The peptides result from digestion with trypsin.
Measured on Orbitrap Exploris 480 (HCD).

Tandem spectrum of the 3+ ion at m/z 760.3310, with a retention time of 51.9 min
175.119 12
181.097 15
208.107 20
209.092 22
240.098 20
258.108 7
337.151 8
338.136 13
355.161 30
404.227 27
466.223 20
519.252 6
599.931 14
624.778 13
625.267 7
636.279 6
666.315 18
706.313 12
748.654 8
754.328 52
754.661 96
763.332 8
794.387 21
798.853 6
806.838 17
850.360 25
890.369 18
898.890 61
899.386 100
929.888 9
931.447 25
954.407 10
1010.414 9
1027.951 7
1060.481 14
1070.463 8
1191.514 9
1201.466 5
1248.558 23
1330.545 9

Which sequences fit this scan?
{"QPEQPSSNYGMEHQFDTQR": "99%"}

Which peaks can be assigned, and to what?
175.119 y1+
404.227 y3+
519.252 y4+
666.315 y5+
794.387 y6+
931.447 y7+
466.223 y7++
1060.481 y8+
1191.514 y9+
1248.558 y10+
624.778 y10++
706.313 y11++
763.332 y12++
806.838 y13++
850.360 y14++
898.890 y15++
355.161 b3+
754.328 b7+
890.369 y15-NH3++
954.407 y16-NH3++
208.107 b2-H2O+
209.092 b2-NH3+
337.151 b3-H2O+
338.136 b3-NH3+
1070.463 b10-H2O+
1330.545 b12-H2O+
929.888 b16-NH3++
754.661 precursor-NH3+++
240.098 int EQ-H2O
258.108 int EQ
899.386 y15++ isotope

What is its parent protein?
Uncharacterized protein (RvY_01002-1, A0A1D1UES0, Ramazzottius varieornatus), residues 448 to 466.